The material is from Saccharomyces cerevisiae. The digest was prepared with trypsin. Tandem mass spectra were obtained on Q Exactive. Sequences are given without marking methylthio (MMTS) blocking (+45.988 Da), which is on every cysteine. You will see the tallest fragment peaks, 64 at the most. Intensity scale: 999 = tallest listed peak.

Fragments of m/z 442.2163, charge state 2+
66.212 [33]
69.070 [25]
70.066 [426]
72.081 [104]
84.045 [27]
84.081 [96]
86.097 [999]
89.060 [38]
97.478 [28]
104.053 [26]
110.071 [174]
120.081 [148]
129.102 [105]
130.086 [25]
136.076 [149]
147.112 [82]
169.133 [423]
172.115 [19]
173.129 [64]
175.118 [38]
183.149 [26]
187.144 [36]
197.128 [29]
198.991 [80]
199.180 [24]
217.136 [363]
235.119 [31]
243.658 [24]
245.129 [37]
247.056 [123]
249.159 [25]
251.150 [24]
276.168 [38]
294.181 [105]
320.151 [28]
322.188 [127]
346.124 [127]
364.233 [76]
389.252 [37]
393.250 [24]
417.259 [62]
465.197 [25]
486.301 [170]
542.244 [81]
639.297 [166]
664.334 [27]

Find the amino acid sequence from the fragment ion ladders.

The precursor at m/z 442.2163, charge 2+, has a neutral mass of 882.418 Da.

y series, read from the C-terminus, starting from water plus a proton (19.018):
y1 147.112: +128.094 = K
y2 294.181: +147.069 = F
y3 393.250: +99.069 = V
y4 542.244: +148.994 = C(+45.99)
y5 639.297: +97.053 = P
End of the y ladder to MH+: 244.13 = a gap (could be F + P, or L/I + M, in either order)

What the steps support is [244.13 Da]PCVFK; they leave the rest open.

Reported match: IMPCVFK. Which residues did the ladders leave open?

The gap of 244.13 is IM, calculated 244.125.
Its calculated mass is 882.417 Da, and the precursor gives 882.418.

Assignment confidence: 0.99
Interpreted peaks: imm. P 70.07 | imm. V 72.08 | imm. K-NH3 84.08 | imm. L/I 86.10 | imm. M 104.05 | imm. F 120.08 | y1-H2O 129.10 | y1-NH3 130.09 | y1 147.11 | a2 217.14 | b2 245.13 | internal PC 247.06 | y2-H2O 276.17 | y2 294.18 | y5(2+) 320.15 | internal PCV 346.12 | y3 393.25 | y4 542.24 | y5 639.30